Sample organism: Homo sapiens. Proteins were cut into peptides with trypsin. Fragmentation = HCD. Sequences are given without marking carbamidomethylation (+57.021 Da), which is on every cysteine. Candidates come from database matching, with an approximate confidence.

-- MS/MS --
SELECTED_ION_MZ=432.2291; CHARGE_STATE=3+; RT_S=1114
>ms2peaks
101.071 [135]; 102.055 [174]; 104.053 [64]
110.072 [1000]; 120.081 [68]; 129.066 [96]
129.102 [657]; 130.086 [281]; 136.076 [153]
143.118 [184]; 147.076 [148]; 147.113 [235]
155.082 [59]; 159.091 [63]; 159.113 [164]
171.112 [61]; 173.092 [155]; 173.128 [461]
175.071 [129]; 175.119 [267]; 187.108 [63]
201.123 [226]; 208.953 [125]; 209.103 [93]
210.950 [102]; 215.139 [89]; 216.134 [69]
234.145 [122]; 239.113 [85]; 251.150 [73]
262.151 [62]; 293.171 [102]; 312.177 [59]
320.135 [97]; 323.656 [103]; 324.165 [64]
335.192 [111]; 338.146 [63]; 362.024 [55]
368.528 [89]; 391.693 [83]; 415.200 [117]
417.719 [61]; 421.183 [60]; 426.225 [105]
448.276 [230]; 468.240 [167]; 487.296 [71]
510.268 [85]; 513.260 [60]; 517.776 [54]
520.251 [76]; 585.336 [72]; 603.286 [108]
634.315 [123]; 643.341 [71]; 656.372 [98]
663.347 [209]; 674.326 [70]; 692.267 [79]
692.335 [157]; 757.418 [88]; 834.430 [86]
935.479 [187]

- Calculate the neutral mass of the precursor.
  From (m/z − 1.00728) × 3 we get 1293.665 Da.

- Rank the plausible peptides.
  * EAHTVTAHLTSK | 99%

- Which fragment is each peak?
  {"102.055": "a1", "110.072": "imm. H", "129.102": "y1-H2O", "130.086": "y1-NH3", "147.113": "y1", "173.092": "a2", "216.134": "y2-H2O", "234.145": "y2", "293.171": "y5^2", "320.135": "b3-H2O", "335.192": "y3", "338.146": "b3", "415.200": "b8-H2O^2", "421.183": "b4-H2O", "426.225": "prec-H2O^3", "448.276": "y4", "520.251": "b5-H2O", "585.336": "y5", "656.372": "y6", "692.335": "b7-H2O", "757.418": "y7"}

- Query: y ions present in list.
  y1, y2, y3, y4, y5, y6 and y7.

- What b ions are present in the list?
  b3.

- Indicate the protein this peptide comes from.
  BAI1-associated protein 3 (BAIAP3, O94812), residues 855 to 866.